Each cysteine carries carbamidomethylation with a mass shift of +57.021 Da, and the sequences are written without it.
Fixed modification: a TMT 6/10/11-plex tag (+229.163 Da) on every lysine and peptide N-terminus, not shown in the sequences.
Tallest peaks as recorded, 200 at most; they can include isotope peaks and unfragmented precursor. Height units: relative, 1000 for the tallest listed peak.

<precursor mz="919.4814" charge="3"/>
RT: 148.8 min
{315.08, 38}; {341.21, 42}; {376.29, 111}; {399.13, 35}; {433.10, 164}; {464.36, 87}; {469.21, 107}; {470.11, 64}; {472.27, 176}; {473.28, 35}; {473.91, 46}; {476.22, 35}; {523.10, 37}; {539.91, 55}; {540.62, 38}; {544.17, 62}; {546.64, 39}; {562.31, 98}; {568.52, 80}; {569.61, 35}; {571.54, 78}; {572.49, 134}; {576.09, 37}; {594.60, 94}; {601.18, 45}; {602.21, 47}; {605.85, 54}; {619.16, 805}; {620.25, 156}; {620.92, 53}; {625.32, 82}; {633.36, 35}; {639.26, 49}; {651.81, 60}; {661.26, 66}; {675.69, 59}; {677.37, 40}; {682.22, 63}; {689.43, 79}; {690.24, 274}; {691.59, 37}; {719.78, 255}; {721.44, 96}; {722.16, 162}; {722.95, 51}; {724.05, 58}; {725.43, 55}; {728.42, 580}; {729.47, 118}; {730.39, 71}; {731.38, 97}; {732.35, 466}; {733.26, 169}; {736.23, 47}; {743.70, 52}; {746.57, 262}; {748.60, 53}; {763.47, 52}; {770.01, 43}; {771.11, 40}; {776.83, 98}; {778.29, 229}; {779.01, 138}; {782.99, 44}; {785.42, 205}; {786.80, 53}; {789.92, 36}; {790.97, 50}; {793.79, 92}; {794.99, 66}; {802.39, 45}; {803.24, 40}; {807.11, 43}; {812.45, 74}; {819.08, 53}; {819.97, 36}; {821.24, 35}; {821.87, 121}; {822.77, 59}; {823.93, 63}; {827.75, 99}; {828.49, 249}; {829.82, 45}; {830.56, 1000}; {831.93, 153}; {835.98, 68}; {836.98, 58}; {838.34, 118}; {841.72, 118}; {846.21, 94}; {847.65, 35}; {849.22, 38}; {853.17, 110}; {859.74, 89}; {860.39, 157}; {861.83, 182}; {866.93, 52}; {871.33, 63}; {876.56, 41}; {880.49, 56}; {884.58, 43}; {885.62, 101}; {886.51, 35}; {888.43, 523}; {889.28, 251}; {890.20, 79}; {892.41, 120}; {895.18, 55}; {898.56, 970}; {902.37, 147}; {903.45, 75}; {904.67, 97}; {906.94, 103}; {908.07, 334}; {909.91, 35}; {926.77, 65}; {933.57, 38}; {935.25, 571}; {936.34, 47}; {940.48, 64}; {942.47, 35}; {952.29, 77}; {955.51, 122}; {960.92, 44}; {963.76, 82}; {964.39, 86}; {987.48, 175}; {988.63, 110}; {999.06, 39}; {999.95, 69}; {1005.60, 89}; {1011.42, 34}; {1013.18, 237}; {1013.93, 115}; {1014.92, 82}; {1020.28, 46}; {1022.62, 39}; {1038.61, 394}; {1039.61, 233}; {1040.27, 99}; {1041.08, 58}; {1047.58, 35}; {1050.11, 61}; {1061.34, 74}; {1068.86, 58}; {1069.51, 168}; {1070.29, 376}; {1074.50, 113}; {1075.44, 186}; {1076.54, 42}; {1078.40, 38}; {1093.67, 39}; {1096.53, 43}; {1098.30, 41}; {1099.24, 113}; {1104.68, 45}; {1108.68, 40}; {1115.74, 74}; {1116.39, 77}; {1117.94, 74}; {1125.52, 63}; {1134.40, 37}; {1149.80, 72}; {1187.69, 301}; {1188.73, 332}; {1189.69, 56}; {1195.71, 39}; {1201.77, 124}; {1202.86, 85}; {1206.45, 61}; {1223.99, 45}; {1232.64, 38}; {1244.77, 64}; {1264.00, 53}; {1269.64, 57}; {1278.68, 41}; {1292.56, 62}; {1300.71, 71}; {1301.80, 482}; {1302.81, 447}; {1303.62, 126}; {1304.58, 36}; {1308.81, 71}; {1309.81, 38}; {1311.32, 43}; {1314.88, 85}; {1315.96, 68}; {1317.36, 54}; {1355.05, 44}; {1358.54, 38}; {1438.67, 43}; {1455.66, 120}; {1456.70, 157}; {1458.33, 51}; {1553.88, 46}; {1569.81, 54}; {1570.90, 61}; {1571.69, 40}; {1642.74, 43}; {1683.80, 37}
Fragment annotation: {"433.10": "y4", "562.31": "y5", "619.16": "y6", "732.35": "y7", "888.43": "y9", "987.48": "y10", "1455.66": "y14", "728.42": "y14^2", "1569.81": "y15", "785.42": "y15^2", "964.39": "y18^2", "1013.93": "y19^2", "472.27": "b2", "731.38": "b4", "830.56": "b5", "1074.50": "b7", "1187.69": "b8", "1301.80": "b9", "821.87": "b12^2", "885.62": "b13^2", "935.25": "b14^2", "1013.18": "b16^2", "1069.51": "b17^2", "473.28": "b2 M+1", "620.25": "y6 M+1", "733.26": "y7 M+1", "889.28": "y9 M+1", "988.63": "y10 M+1", "1302.81": "b9 M+1", "1570.90": "y15 M+1"}
Best hit: LEVCVPFLNPNEQVGVIGESGNR [99%]
PTMs: only the fixed ones | Molecular formula: C117[13C]4H195N32[15N]O38S | Calculated monoisotopic mass: 2755.4166 Da | Mass error: +2.1 ppm | Matched intensity: 36% | From protein: 4-alpha-glucanotransferase (PAPYR_1866, A0ABQ8UTR8) | Protein positions: 190-212 | Taxon: Paratrimastix pyriformis | Neutral mass: 2755.422 Da | Termini: one end was not made by the enzyme

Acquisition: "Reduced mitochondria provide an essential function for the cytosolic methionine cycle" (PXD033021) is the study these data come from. Organism(s): Paratrimastix pyriformis. The sample: material: cells; tmt channels: differential centrifugation subcellular fractions (LOPIT). Proteolysis: trypsin. Spectra from Orbitrap Fusion, fragmentation method CID. MS2 resolution: low (0.5 m/z tolerance).